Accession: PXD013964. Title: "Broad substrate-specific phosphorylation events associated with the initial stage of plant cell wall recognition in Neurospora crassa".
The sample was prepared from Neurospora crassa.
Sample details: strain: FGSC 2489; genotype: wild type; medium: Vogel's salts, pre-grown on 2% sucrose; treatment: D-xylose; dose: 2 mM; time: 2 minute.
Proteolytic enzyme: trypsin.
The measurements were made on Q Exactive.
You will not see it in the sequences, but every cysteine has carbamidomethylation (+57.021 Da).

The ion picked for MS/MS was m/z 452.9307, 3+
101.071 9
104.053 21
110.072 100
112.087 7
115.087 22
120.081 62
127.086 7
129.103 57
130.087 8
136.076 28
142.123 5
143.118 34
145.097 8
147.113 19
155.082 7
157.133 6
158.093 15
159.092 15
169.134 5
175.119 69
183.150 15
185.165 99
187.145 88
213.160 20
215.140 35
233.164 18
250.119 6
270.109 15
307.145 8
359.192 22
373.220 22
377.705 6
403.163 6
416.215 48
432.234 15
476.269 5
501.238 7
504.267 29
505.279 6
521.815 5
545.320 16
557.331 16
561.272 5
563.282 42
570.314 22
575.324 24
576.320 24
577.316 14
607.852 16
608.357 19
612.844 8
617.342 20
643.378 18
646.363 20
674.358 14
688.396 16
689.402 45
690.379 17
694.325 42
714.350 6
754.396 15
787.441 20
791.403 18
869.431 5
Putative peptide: AATAVRPITGMLR
Confidence: confident, 99%
Modified residues: none | Formula: C58H105N19O16S | Calculated monoisotopic mass: 1355.7707 Da | Bond coverage: 8 of 12 | Protein match: Cytochrome c oxidase subunit 9, mitochondrial (cox-17, Q7S5M7) | Species: Neurospora crassa | Order not shown by the fragments: V5-R6, P7-I8, G10-L12
Ions assigned: 175.119 (y1) | 115.087 (a2) | 104.053 (imm(M)) | 787.441 (y7) | 608.357 (y11++ iso1) | 643.378 (y12++) | 607.852 (y11++) | 557.331 (y10++) | 158.093 (y1-NH3) | 577.316 (y5) | 112.087 (imm(R-NH3)) | 476.269 (y4) | 521.815 (y9++)